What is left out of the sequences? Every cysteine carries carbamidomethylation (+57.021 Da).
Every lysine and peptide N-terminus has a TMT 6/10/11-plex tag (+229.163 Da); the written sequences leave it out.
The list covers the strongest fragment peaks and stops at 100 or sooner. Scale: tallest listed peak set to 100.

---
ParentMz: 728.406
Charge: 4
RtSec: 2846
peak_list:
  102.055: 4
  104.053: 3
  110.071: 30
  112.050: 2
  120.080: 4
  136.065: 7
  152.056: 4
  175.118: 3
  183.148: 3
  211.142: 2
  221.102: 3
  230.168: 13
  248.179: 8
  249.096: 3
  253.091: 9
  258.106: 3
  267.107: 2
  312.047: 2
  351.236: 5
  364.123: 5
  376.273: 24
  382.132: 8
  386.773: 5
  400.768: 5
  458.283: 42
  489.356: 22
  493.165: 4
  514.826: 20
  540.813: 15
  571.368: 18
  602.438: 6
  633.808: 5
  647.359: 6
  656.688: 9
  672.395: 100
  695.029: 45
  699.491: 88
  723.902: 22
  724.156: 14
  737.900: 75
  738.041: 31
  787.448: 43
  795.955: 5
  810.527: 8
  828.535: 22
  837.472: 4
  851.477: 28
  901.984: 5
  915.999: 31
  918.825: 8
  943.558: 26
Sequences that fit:
1. KNVDLLSDMVQEHDEPILK	99%
PTMs: only the fixed ones
Elemental formula: C120[13C]12H219N28[15N]3O39S
Species: Homo sapiens
Observed mass: 2909.595 Da
Cleavage: one end was not made by the enzyme
Peak assignments: b8++ = 672.40, y4 = 699.49, b14+++ = 695.03, b10++ = 787.45, b4++ = 458.28, b12++ = 916.00, b15+++ = 738.04, H immonium = 110.07, b11++ = 851.48, y6 = 943.56, y1 = 376.27, p-H2O++++ = 723.90, y5 = 828.54, y2 = 489.36, b5++ = 514.83, b6++ = 571.37, y7++ = 540.81, p-H2O++++ isotope = 724.16, whole tag = 230.17, b13+++ = 656.69, internal HD = 253.09, y5-H2O = 810.53, internal EHD = 382.13, y3 = 602.44, internal EHD-H2O = 364.12, b3++ = 400.77, b2++ = 351.24, E immonium = 102.06, internal QE = 258.11, M immonium = 104.05, internal EH-H2O = 249.10, internal PI-CO = 183.15, internal EH = 267.11, internal PI = 211.14

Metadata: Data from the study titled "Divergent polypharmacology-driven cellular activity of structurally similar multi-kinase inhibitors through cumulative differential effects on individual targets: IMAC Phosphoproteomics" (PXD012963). Organism of origin: Homo sapiens. Sample details: strain: NCI-H1155; material: cells; health: lung cancer cell line; dose: 1 µM; time: 3 h; extract: IMAC phosphopeptide enrichment; tmt channels: DMSO vehicle, foretinib, cabozantinib (duplicates each). The proteins underwent trypsin digestion. Instrument | Q Exactive.